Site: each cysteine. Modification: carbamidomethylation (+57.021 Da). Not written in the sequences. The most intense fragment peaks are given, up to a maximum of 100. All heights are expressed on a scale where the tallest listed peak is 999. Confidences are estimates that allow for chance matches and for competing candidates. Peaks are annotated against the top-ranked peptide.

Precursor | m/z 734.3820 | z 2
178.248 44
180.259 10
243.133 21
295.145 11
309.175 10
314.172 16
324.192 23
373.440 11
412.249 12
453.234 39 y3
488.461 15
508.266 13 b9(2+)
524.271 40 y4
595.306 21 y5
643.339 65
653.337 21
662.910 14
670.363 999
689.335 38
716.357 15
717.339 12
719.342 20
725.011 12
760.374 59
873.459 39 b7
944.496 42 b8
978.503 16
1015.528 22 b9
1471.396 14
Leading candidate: TVFHYPKAAYE(me)K (long shot, 35%)

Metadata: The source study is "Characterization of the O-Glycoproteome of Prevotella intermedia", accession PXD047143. The sample was obtained from Prevotella intermedia ATCC 25611 = DSM 20706. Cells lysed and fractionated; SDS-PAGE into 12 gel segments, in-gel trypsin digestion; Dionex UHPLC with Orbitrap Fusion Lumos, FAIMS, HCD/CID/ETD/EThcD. The sample: strain: ATCC 25611. Enzyme used for proteolysis: trypsin. Recorded on Orbitrap Fusion Lumos.